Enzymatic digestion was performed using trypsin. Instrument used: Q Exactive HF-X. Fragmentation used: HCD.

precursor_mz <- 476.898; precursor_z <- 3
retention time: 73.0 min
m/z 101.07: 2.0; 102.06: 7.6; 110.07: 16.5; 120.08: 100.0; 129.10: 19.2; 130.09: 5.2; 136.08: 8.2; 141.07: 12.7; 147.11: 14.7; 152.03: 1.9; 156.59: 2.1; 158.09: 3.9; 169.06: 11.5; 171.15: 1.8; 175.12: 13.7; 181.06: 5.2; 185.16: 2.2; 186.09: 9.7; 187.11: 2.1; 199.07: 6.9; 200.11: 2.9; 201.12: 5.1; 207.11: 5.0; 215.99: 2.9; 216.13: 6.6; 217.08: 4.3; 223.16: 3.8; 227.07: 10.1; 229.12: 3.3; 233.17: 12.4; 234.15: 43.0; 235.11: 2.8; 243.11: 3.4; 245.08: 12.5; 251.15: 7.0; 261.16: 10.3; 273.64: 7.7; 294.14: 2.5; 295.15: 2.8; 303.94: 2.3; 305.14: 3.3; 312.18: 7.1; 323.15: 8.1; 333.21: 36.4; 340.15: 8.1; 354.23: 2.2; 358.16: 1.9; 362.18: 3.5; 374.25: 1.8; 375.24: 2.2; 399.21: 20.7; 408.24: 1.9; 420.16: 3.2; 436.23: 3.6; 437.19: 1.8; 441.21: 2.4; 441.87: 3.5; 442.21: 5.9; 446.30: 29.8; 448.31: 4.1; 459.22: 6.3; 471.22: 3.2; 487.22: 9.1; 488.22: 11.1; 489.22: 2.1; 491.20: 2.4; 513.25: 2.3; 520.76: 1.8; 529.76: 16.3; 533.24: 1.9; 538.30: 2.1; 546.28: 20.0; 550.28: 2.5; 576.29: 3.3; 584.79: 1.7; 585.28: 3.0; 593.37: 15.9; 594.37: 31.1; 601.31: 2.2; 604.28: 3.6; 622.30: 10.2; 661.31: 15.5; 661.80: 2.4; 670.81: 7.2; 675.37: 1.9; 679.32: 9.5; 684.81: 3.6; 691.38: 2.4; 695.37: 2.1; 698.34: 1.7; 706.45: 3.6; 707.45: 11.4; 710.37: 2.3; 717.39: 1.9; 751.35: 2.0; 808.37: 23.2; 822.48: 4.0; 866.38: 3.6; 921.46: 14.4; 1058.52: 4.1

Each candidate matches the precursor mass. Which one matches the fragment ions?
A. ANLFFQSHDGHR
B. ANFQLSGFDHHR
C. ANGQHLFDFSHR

Choice C (ANGQHLFDFSHR). Matched b and y ions: 6 for A, 6 for B and 17 for C.

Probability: 0.99
Peak labels: imm. Q (101.07), imm. H (110.07), imm. F (120.08), y2²⁺ (156.59), a2 (158.09), b2-NH3 (169.06), y1 (175.12), b2 (186.09), y3²⁺ (200.11), int. FS-CO (207.11), int. HL-CO (223.16), int. LF-CO (233.17), int. FS (235.11), b3 (243.11), int. HL (251.15), int. LF (261.16), y4²⁺ (273.64), y2-NH3 (295.15), y2 (312.18), int. GQH (323.15), y3 (399.21), int. GQHL (436.23), int. NGQH (437.19), b8²⁺ (442.21), prec-NH3³⁺ (471.22), b5-NH3 (491.20), int. HLFD (513.25), y8-H2O²⁺ (520.76), y8²⁺ (529.76), y4 (546.28), y9-H2O²⁺ (584.79), y9-NH3²⁺ (585.28), b6-NH3 (604.28), y10²⁺ (622.30), y5 (661.31), y11-NH3²⁺ (670.81), y11²⁺ (679.32), b7-NH3 (751.35), y6 (808.37), b8-NH3 (866.38), y7 (921.46), y8 (1058.52)